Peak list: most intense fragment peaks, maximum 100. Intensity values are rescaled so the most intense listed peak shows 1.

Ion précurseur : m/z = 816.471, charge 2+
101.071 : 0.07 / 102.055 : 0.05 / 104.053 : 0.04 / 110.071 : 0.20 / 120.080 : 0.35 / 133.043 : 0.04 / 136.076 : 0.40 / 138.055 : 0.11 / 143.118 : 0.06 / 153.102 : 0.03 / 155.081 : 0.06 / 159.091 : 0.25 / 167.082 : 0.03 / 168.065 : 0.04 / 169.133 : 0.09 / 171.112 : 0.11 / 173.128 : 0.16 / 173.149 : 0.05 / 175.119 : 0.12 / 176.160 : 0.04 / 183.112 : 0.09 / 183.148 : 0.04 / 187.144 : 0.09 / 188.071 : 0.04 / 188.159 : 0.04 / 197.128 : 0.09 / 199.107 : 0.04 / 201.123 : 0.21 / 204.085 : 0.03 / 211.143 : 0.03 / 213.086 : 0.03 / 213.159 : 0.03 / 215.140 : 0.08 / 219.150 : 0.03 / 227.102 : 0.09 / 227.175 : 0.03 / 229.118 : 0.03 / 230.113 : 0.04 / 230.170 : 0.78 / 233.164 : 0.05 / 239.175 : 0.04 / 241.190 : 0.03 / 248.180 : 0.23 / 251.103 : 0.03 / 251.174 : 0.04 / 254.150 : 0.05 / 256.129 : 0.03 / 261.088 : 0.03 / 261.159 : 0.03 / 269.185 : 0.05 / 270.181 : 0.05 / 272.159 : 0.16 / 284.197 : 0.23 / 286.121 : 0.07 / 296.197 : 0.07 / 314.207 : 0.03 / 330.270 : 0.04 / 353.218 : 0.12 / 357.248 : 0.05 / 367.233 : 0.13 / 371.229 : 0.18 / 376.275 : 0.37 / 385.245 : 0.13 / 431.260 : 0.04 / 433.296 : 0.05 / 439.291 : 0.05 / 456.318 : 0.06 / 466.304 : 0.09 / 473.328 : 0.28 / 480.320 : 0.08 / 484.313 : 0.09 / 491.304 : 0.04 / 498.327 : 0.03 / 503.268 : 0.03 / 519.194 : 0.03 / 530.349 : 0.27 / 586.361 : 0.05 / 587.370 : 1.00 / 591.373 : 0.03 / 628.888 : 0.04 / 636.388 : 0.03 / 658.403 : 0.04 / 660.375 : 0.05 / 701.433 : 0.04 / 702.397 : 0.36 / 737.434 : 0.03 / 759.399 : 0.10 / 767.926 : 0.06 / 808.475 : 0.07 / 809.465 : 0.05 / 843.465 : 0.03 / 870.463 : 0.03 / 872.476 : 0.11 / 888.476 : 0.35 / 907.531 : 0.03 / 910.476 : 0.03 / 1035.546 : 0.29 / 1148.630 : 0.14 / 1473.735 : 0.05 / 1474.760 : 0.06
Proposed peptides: {"VTIGLLFWDGPGK(tmt)": "99%"}
Mods: a TMT 6/10/11-plex tag on K13; Elemental formula: C76[13C]4H123N16[15N]O19; Calculated monoisotopic mass: 1630.9286 Da; Cleavages seen: 11 of 12; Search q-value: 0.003; Taxon: Bos taurus; Observed mass: 1630.927 Da; Order taken from the database: V1-T2
Interpreted peaks: 587.370 -> y4, 230.170 -> intact tag, 376.275 -> y1, 702.397 -> y5, 888.476 -> y6, 120.080 -> immonium F, 1035.546 -> y7, 530.349 -> y3, 159.091 -> immonium W, 284.197 -> int IGL, 201.123 -> b2, 371.229 -> b4, 173.128 -> a2, 272.159 -> int TIG, 1148.630 -> y8, 385.245 -> int TIGL, 353.218 -> b4-H2O, 171.112 -> int IG, 197.128 -> int TI-H2O, 187.144 -> int TI-CO, 183.112 -> b2-H2O, 484.313 -> b5, 466.304 -> b5-H2O, 215.140 -> int TI, 296.197 -> b3-H2O, 456.318 -> a5, 143.118 -> int IG-CO, 155.081 -> int GP, 433.296 -> y2, 233.164 -> int LF-CO, 254.150 -> int TIG-H2O, 870.463 -> y6-H2O, 261.159 -> int LF, 227.175 -> int LL, 314.207 -> b3

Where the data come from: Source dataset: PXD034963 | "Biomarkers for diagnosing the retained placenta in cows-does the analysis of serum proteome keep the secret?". The origin of the sample is Bos taurus. The sample: material: serum; time: 12-24 h after calving; mixed groups: retained placenta and physiologic puerperium samples plus pooled internal standard. Digested with trypsin. Mass spectrometer: Q Exactive.